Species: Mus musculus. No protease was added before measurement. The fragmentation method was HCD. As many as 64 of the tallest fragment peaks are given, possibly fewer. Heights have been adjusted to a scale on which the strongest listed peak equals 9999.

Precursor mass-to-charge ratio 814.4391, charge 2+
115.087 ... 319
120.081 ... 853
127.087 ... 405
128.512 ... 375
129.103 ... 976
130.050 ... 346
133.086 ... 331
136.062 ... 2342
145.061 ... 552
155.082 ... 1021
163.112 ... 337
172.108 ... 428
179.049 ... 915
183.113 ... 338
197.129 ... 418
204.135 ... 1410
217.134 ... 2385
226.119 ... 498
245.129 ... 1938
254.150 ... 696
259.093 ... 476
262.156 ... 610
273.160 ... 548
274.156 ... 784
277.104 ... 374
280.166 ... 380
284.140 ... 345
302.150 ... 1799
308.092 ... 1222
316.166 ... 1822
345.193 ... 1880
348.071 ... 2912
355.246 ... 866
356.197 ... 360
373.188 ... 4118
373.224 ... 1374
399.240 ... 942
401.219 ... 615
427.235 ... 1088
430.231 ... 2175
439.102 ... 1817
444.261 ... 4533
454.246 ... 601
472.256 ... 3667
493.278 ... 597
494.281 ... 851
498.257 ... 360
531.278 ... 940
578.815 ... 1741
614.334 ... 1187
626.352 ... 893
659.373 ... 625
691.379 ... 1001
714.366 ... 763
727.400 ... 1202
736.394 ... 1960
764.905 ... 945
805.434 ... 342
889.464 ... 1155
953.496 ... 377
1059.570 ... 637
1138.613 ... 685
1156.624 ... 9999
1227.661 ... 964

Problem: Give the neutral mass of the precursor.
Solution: (m/z − 1.00728) × 2 = 1626.864 Da.

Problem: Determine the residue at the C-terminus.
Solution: Lysine, K.

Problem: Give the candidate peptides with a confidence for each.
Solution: VGPFAPGITEKTPEGK, 0.99

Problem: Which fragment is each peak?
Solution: 1156.624 -> y11+, 444.261 -> a5+, 373.188 -> internal GPFA, 472.256 -> b5+, 217.134 -> internal PF-CO, 430.231 -> y4+, 736.394 -> y14++, 245.129 -> internal PF, 316.166 -> internal PFA, 302.150 -> internal GPF, 578.815 -> y11++, 204.135 -> y2+, 373.224 -> a4+, 614.334 -> y12++, 889.464 -> y8+, 155.082 -> internal GP, 129.103 -> a2+, 1227.661 -> y12+, 764.905 -> y15++, 531.278 -> y5+, 626.352 -> internal PGITEK, 120.081 -> F immonium, 254.150 -> b3+, 1138.613 -> y11-H2O+, 1059.570 -> y10+, 659.373 -> y6+, 401.219 -> b4+, 454.246 -> b5-H2O+, 226.119 -> internal APG, 127.087 -> internal GP-CO, 498.257 -> internal PGITE, 805.434 -> p-H2O++

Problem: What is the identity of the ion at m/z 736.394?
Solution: The peak at m/z 736.394 is assigned to y14++, which represents the last 14 residues (PFAPGITEKTPEGK), charge 2+.